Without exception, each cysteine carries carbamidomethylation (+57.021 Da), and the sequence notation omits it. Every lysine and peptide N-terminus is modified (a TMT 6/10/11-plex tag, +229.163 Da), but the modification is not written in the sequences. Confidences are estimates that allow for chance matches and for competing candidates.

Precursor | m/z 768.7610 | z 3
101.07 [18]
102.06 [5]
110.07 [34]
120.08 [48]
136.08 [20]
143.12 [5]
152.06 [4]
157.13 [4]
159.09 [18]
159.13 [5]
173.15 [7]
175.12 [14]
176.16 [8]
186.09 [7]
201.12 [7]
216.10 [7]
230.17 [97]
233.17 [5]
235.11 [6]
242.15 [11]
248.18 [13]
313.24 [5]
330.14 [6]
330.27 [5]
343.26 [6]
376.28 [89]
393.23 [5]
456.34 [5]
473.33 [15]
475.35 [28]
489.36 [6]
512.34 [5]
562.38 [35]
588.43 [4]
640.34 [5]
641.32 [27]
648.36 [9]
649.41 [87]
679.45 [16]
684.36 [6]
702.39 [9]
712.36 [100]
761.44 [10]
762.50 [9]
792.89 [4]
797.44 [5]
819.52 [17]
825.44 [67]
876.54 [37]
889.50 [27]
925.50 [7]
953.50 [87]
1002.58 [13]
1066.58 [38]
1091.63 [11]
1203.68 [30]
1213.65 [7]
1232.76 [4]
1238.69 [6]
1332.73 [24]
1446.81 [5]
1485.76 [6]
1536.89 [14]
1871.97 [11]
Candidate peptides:
1. YTM[+15.9949]ALQIFSQGGISSVK (99%)
Mass error: +0.5 ppm; Bond coverage: 14 of 16; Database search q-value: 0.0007; Observed mass: 2303.261 Da; Residues whose order the peaks leave open: T2-M3, S9-Q10
Annotation: b4 at 712.36 | intact tag at 230.17 | y1 at 376.28 | b6 at 953.50 | y4 at 649.41 | b5 at 825.44 | immonium F at 120.08 | b7 at 1066.58 | y7 at 876.54 | y3 at 562.38 | y2 at 475.35 | b6-64 at 889.50 | b3 at 641.32 | immonium Y at 136.08 | immonium Q at 101.07 | y6 at 819.52 | b7-64 at 1002.58 | LQ internal at 242.15 | y9 at 1091.63 | b5-64 at 761.44 | y5 at 762.50 | b4-64 at 648.36 | IS internal at 201.12 | SQ internal at 216.10 | b8 at 1213.65 | a6 at 925.50 | QG internal at 186.09 | FS internal at 235.11 | SQGG internal at 330.14 | a4 at 684.36 | y10 at 1238.69 | b11 at 1485.76 | b1 at 393.23 | a5 at 797.44

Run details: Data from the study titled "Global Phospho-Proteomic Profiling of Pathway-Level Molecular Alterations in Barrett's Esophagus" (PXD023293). The sample was taken from Homo sapiens. Sample conditions: material: esophageal biopsy; multiplexed: Barrett's esophagus, paired adjacent normal and non-Barrett's control biopsies. Proteolysis: trypsin. MS used: Q Exactive HF-X. These are deconvoluted peaks, so an ion of higher charge, the precursor included, can appear at its 1+ m/z.